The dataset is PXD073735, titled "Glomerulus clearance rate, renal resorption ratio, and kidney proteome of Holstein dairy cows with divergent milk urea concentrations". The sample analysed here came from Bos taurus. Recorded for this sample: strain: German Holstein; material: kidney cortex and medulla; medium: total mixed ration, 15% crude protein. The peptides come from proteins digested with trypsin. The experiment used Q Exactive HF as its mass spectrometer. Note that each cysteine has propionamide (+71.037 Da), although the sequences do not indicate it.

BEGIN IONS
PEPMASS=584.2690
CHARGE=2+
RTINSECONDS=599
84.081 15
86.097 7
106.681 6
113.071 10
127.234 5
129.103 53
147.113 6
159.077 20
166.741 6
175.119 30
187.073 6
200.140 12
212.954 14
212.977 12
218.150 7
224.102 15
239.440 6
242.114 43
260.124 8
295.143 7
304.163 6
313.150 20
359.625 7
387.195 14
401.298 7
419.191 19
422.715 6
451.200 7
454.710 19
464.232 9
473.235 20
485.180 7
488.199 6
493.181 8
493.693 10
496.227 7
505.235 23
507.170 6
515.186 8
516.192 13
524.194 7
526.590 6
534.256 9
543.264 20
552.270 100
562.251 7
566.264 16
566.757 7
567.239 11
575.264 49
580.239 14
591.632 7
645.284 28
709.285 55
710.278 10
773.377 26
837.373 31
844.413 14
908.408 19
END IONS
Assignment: GTTAKEEM[Oxidation]ER (99%)
Chemical formula: C45H78N14O20S; Monoisotopic mass: 1166.5238 Da; Share of listed intensity explained: 63%; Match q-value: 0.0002; Neutral mass: 1166.523 Da; Specificity: one end was not made by the enzyme; Residues whose order the peaks leave open: G1-T2
What each peak is:
y1+	175.119
y2+	304.163
y3+	451.200
y4+	580.239
y5+	709.285
y6+	837.373
y6++	419.191
y7+	908.408
y7++	454.710
y8++	505.235
b2+	159.077
b3+	260.124
y5-CH4SO+	645.284
y6-CH4SO+	773.377
y6-CH4SO++	387.195
y7-CH4SO+	844.413
y7-CH4SO++	422.715
y8-CH4SO++	473.235
y8-H2O++	496.227
b3-H2O+	242.114
b4-H2O+	313.150
p-CH4SO++	552.270
p-H2O++	575.264
immonium K-NH3	84.081